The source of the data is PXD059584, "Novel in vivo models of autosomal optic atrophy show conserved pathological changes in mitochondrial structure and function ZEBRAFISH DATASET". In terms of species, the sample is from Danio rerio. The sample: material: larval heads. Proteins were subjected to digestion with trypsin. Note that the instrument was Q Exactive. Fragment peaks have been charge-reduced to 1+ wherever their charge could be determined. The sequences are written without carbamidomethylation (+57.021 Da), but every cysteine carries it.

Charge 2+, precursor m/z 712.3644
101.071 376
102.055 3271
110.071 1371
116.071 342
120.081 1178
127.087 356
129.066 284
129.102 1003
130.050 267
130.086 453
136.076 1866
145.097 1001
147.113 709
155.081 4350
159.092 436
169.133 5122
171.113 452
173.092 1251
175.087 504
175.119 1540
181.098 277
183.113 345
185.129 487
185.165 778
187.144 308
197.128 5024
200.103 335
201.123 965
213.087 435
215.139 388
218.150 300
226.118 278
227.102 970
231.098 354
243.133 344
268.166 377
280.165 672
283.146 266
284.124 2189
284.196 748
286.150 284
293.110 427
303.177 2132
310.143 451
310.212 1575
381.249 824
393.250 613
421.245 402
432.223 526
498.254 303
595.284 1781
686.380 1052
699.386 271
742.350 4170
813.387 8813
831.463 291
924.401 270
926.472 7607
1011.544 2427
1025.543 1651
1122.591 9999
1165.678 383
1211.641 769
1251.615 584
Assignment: ATEPVIAFYEQR [99%]
Formula: C65H98N16O20 | Calculated mass: 1422.7143 Da | Error: -0.1 ppm | Bonds covered: 10 of 11 | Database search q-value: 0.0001 | From protein: Adenylate kinase isoenzyme 1 isoform X1 (ak1, A0AC58JIH8) | Protein positions: 156-167 | Organism: Danio rerio | Order not shown by the fragments: A1-T2
Fragment matches:
175.119	y1
303.177	y2
432.223	y3
595.284	y4
742.350	y5
813.387	y6
926.472	y7
1025.543	y8
1122.591	y9
173.092	b2
498.254	b5
286.150	y2-NH3
155.081	b2-H2O
284.124	b3-H2O
145.097	a2
169.133	int. PV-CO
185.129	int. IA
197.128	int. PV
213.087	int. TE-H2O
227.102	int. EP
231.098	int. TE
284.196	int. VIA
293.110	int. YE
310.212	int. PVI
381.249	int. PVIA
101.071	imm. Q
102.055	imm. E
120.081	imm. F
136.076	imm. Y